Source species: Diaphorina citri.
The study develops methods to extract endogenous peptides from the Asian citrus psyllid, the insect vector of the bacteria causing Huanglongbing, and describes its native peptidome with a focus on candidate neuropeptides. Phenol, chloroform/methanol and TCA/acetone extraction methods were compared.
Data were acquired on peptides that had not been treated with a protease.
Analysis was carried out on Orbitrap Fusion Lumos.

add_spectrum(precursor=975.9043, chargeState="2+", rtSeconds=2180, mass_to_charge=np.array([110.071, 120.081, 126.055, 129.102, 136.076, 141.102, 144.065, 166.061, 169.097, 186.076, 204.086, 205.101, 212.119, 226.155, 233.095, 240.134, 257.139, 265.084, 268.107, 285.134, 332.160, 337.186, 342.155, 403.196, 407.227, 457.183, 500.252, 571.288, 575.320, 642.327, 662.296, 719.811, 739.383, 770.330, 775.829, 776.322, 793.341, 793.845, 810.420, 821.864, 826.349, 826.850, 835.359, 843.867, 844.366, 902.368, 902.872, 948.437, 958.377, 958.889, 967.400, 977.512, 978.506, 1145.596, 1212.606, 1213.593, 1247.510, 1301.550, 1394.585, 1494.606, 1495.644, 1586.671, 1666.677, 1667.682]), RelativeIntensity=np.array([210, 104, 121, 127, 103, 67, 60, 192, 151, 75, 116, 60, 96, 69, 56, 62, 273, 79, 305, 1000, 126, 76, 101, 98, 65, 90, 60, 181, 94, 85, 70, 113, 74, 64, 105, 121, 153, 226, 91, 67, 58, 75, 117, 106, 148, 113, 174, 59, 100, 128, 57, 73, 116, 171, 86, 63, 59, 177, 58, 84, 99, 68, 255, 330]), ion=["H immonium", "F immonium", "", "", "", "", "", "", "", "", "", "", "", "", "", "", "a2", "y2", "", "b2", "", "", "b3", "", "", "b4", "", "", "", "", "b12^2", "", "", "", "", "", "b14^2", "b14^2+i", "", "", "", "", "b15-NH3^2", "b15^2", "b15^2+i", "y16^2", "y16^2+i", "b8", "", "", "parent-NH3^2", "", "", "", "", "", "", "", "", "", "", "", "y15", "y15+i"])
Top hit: FHGDTFSRGFGNFDTMD
Assignment confidence: confident
Runners-up: none found
Modified residues: none
Elemental formula: C86H115N23O28S
Theoretical neutral mass: 1949.8003 Da
Precursor error: -3.2 ppm
Share of listed intensity explained: 45%
Cleavages seen: 8 of 16
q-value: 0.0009
Measured neutral mass: 1949.794 Da
Order not fixed by the main ion series: T5-R8, G9-N12, F13-D14, M16-D17